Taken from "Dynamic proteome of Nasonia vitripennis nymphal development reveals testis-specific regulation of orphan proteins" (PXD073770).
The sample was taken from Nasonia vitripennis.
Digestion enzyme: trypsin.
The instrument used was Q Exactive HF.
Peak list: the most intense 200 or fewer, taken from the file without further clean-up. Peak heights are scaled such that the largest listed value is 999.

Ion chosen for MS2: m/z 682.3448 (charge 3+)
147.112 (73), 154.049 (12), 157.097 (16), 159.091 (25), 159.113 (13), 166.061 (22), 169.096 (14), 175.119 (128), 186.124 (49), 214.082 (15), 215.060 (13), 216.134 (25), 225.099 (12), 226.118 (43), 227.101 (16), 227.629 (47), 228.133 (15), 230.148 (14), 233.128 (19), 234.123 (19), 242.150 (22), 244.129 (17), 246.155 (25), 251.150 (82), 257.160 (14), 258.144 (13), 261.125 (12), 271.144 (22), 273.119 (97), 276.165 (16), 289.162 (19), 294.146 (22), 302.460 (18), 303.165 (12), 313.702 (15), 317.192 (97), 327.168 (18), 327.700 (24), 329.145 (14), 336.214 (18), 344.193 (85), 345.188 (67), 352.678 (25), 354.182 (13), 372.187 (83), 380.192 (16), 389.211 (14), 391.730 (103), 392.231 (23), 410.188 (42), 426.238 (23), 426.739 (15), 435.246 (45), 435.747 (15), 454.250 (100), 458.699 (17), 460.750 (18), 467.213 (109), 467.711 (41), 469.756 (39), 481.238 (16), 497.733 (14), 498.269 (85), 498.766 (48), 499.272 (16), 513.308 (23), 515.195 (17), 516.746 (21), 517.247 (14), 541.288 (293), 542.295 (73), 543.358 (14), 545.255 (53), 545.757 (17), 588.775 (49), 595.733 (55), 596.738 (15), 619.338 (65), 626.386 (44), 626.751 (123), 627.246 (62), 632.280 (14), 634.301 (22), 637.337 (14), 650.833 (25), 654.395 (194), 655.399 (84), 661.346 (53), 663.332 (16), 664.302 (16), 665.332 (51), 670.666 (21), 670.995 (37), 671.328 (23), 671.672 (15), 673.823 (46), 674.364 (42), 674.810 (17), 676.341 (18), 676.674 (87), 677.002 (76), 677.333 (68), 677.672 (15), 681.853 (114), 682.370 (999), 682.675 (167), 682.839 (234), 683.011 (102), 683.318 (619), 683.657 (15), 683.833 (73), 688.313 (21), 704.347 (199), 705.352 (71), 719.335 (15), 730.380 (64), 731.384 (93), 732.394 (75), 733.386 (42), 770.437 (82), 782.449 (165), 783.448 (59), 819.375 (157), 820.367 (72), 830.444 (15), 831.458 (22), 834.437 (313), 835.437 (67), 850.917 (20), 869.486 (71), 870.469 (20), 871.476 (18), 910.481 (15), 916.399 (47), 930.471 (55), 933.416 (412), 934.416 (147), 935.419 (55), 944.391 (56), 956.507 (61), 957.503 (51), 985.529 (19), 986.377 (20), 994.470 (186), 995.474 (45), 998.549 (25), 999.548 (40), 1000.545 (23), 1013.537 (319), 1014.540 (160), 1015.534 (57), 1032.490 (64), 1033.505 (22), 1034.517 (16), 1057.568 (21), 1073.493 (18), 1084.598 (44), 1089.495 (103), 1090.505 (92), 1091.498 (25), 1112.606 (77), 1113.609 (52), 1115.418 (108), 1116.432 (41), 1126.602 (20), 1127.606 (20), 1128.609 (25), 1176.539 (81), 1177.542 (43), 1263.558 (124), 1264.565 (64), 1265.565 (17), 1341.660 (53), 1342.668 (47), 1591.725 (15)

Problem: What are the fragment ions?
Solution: 157.097 int(GV) | 175.119 y1+ | 225.099 int(SH) | 226.118 int(SGV-H2O) | 227.629 y4++ | 228.133 y4++ isotope | 242.150 int(LQ) | 244.129 int(SGV) | 246.155 y2+ | 271.144 y5++ | 317.192 y3+ | 327.700 b6++ | 329.145 int(VND) | 345.188 b3+ | 352.678 y6++ | 391.730 b7++ | 392.231 b7++ isotope | 410.188 y7++ | 426.238 b8-H2O++ | 426.739 b8-H2O++ isotope | 435.246 b8++ | 435.747 b8++ isotope | 454.250 y4+ | 458.699 y8-NH3++ | 467.213 y8++ | 467.711 y8++ isotope | 469.756 b9-H2O++ | 498.269 b10-H2O++ | 498.766 b10-H2O++ isotope | 499.272 b10-H2O++ 2nd isotope | 516.746 y9++ | 517.247 y9++ isotope | 541.288 y5+ | 542.295 y5+ isotope | 545.255 y10++ | 545.757 y10++ isotope | 588.775 y11++ | 632.280 y12++ | 654.395 b6+ | 655.399 b6+ isotope | 676.341 parent-H2O+++ | 676.674 parent-NH3+++ | 677.002 parent-NH3+++ isotope | 677.333 parent-NH3+++ 2nd isotope | 677.672 parent-NH3+++ 3rd isotope | 704.347 y6+ | 705.352 y6+ isotope | 782.449 b7+ | 783.448 b7+ isotope | 819.375 y7+ | 850.917 y16++ | 869.486 b8+ | 916.399 y8-NH3+ | 933.416 y8+ | 934.416 y8+ isotope | 935.419 y8+ 2nd isotope | 956.507 b9+ | 957.503 b9+ isotope | 1013.537 b10+ | 1014.540 b10+ isotope | 1032.490 y9+ | 1089.495 y10+ | 1090.505 y10+ isotope | 1112.606 b11+ | 1113.609 b11+ isotope | 1176.539 y11+ | 1177.542 y11+ isotope | 1263.558 y12+ | 1264.565 y12+ isotope | 1265.565 y12+ 2nd isotope | 1341.660 b13+ | 1342.668 b13+ isotope

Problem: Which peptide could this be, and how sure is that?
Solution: STRPVLQSSGVNDYSHAAR
Conf.: near certain, 99%